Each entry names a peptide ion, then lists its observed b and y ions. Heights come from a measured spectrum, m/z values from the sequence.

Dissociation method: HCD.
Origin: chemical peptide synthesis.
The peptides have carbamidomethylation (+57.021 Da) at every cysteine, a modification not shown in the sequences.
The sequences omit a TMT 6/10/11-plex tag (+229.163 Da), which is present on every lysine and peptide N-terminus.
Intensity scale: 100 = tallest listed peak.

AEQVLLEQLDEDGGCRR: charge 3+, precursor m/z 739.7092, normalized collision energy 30
175.1190 10 y1
301.2073 5 b1
303.1505 100 y5 2+
331.2201 1 y2
360.6639 13 y6 2+
425.1852 51 y7 2+
430.2499 5 b2
482.6987 2 y8 2+
539.2407 2 y9 2+
558.3085 9 b3
603.2700 11 y10 2+
605.2936 4 y5
657.3769 21 b4
667.7913 1 y11 2+
770.4610 27 b5
780.8754 2 y13 2+
830.4096 3 y14 2+
849.3632 2 y7
883.5450 14 b6
894.4389 4 y15 2+
958.9601 8 y16 2+
964.3901 1 y8
1012.5876 17 b7
1022.0043 9 b16 2+
1140.6462 6 b8
1253.7302 2 b9
1368.7572 19 b10
1497.7998 2 b11
1612.8268 20 b12

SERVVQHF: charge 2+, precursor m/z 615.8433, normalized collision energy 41
166.0863 12 y1
303.1452 100 y2
317.2022 17 b1
351.2108 20 b4 2+
400.7450 20 b5 2+
431.2037 12 y3
446.2448 34 b2
464.7743 66 b6 2+
533.3038 32 b7 2+
602.3459 29 b3
701.4144 23 b4
785.4417 29 y6
800.4828 52 b5
928.5413 89 b6

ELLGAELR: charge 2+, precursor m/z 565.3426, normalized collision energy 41
175.1190 74 y1
288.2030 100 y2
359.2128 55 b1
417.2456 3 y3
472.2969 46 b2
488.2827 3 y4
545.3042 15 y5
585.3809 28 b3
642.4024 64 b4
658.3882 15 y6
713.4395 54 b5
771.4723 28 y7
842.4821 47 b6

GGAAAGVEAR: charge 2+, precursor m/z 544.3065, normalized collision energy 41
175.1190 65 y1
246.1561 100 y2
287.1917 6 b1
344.2131 4 b2
415.2502 16 b3
486.2874 34 b4
531.2885 5 y5
557.3245 27 b5
602.3256 5 y6
614.3459 98 b6
673.3628 4 y7
713.4144 35 b7
801.4213 5 y9
842.4570 33 b8

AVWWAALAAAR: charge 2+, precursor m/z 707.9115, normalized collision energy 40
175.1190 68 y1
246.1561 6 y2
301.2073 100 b1
317.1932 10 y3
388.2303 13 y4
400.2757 66 b2
501.3144 6 y5
572.3515 14 y6
586.3550 40 b3
643.3886 36 y7
772.4344 30 b4
829.4679 36 y8
843.4715 28 b5
914.5086 42 b6
1015.5472 46 y9
1027.5927 10 b7
1114.6156 23 y10

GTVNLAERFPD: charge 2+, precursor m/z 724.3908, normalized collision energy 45
231.0975 69 y2
287.1917 18 b1
378.1660 9 y3
388.2393 37 b2
487.3078 31 b3
534.2671 17 y4
535.8114 11 b8 2+
601.3507 100 b4
663.3097 2 y5
714.4348 34 b5
734.3468 5 y6
785.4719 19 b6
847.4308 4 y7
914.5145 14 b7
961.4738 4 y8
1060.5422 2 y9
1161.5898 1 y10

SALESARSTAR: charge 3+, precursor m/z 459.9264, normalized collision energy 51
175.1190 60 y1
246.1561 9 y2
317.2022 66 b1
347.2037 8 y3
388.2393 100 b2
434.2358 28 y4
501.3234 43 b3
531.2885 4 y10 2+
630.3660 21 b4
717.3980 8 b5
788.4351 4 b6

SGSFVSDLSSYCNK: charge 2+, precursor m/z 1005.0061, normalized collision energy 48
317.2022 42 b1
374.2237 39 b2
376.2757 25 y1
461.2557 100 b3
490.3187 15 y2
608.3242 57 b4
650.3493 10 y3
707.3926 20 b5
794.4246 7 b6
813.4127 3 y4
900.4446 3 y5
909.4515 40 b7
987.4767 2 y6
1022.5356 3 b8
1100.5608 2 y7
1109.5676 3 b9

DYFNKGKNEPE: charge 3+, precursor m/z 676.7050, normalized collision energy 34
148.0604 7 y1
245.1132 72 y2
345.1971 100 b1
508.2605 25 b2
563.8185 18 b5 2+
592.3292 7 b6 2+
630.3716 15 y7 2+
655.3289 18 b3
687.3931 13 y8 2+
760.9273 10 y9 2+
769.3718 13 b4
770.9582 3 b7 2+
827.9796 7 b8 2+
842.4590 30 y10 2+
845.4566 5 y5
892.5009 8 b9 2+
902.4781 16 y6
1126.6298 2 b5
1183.6511 2 b6

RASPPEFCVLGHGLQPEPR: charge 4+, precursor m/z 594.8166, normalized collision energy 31
175.1190 10 y1
229.1579 1 b2 2+
249.6372 2 y4 2+
272.1717 100 y2
272.6739 8 b3 2+
369.7266 3 b5 2+
401.2143 2 y3
434.2479 16 b6 2+
467.2487 20 y8 2+
495.7594 8 y9 2+
498.2671 64 y4
507.7821 15 b7 2+
527.6117 31 b12 3+
544.3405 4 b3
546.6188 78 b13 3+
552.3015 7 y10 2+
584.3135 40 b14 3+
587.7975 45 b8 2+
601.8356 2 y11 2+
611.6419 4 y16 3+
626.3256 26 y5
626.9997 67 b15 3+
637.3317 46 b9 2+
693.8737 28 b10 2+
702.3649 39 b17 3+
722.3845 76 b11 2+
734.7158 2 b18 3+
739.4097 19 y6
755.3852 6 y13 2+
790.9139 9 b12 2+
796.4312 67 y7
819.4246 10 b13 2+
867.4886 6 b6
868.4329 4 y15 2+
875.9667 11 b14 2+
916.9592 4 y16 2+
933.4901 8 y8
939.9959 15 b15 2+
990.5115 18 y9
1014.5570 2 b7
1103.5956 5 y10
1174.5876 2 b8
1273.6560 2 b9
1443.7616 2 b11

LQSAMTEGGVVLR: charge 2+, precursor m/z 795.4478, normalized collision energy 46
175.1190 100 y1
288.2030 13 y2
343.2543 59 b1
387.2714 8 y3
471.3128 42 b2
486.3398 3 y4
543.3613 5 y5
558.3448 41 b3
600.3828 35 y6
629.3820 60 b4
729.4254 8 y7
760.4225 37 b5
830.4730 6 y8
861.4702 10 b6
961.5135 4 y9
990.5128 9 b7
1032.5507 7 y10
1047.5342 13 b8
1104.5557 23 b9
1119.5826 6 y11
1247.6412 4 y12

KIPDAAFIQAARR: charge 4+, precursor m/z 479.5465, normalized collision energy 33
175.1190 34 y1
201.6322 1 y3 2+
237.1508 4 y4 2+
294.2177 32 b1 2+
301.1801 7 y5 2+
331.2201 1 y2
350.7597 40 b2 2+
357.7221 7 y6 2+
402.2572 7 y3
405.8913 4 y11 3+
431.2563 5 y7 2+
456.7996 59 b4 2+
466.7749 3 y8 2+
473.2943 20 y4
492.3181 38 b5 2+
502.2934 56 y9 2+
527.8367 100 b6 2+
559.8069 6 y10 2+
581.0223 21 b12 3+
601.3709 84 b7 2+
608.3333 47 y11 2+
657.9129 12 b8 2+
664.8753 10 y12 2+
714.4370 2 y6
721.9422 4 b9 2+
757.4608 3 b10 2+
792.9793 2 b11 2+
861.5054 2 y7

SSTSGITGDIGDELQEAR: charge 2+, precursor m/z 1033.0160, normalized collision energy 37
175.1190 45 y1
246.1561 69 y2
317.2022 42 b1
375.1987 10 y3
404.2343 32 b2
503.2572 12 y4
505.2820 35 b3
592.3140 27 b4
616.3413 41 y5
649.3354 58 b5
745.3839 100 y6
762.4195 52 b6
860.4108 5 y7
863.4672 22 b7
917.4323 18 y8
920.4886 8 b8
1030.5164 87 y9
1035.5156 75 b9
1145.5433 5 y10
1148.5996 9 b10
1202.5648 15 y11
1205.6211 5 b11
1303.6124 19 y12
1320.6481 17 b12
1416.6965 3 y13
1449.6907 6 b13
1473.7180 5 y14
1560.7500 6 y15
1562.7747 2 b14
1661.7977 2 y16
1690.8333 1 b15
1748.8297 2 y17
1890.9130 1 b17